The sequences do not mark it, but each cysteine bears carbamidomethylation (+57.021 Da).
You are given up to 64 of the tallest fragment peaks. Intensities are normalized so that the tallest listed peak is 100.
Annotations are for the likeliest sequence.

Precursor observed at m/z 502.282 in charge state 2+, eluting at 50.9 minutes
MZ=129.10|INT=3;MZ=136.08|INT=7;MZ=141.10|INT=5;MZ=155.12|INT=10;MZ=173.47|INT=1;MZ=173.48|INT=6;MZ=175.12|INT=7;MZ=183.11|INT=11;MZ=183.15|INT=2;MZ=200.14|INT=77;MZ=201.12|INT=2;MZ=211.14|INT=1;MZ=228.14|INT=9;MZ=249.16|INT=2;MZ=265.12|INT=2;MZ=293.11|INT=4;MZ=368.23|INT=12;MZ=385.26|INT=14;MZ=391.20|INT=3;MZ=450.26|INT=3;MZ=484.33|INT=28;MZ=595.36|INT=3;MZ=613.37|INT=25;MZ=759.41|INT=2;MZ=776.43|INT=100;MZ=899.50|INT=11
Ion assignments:
175.12: y1+
385.26: y3+
484.33: y4+
613.37: y5+
776.43: y6+
228.14: b2+
391.20: b3+
368.23: y3-NH3+
595.36: y5-H2O+
759.41: y6-NH3+
200.14: a2+
183.15: int. PL-CO
211.14: int. PL
265.12: int. YE-CO
293.11: int. YE
136.08: Y immonium
Peptide: NIYEVPLR (confidence 99%)
Chemical formula: C46H74N12O13; Calculated mass: 1002.5498 Da; Bonds covered: 5 of 7; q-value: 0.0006; Species: Nitratidesulfovibrio vulgaris

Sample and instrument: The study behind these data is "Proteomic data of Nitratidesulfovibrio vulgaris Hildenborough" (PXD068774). The sample was sourced from Nitratidesulfovibrio vulgaris str. Hildenborough. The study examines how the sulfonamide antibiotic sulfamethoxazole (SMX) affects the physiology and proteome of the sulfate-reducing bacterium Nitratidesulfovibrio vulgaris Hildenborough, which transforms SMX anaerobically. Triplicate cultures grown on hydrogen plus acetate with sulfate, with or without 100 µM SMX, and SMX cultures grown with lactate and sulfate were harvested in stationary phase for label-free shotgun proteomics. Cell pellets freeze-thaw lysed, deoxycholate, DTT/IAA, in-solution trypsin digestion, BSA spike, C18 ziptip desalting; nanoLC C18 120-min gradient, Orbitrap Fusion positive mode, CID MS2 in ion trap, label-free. Proteolysis: trypsin. These are HCD spectra acquired on Orbitrap Fusion.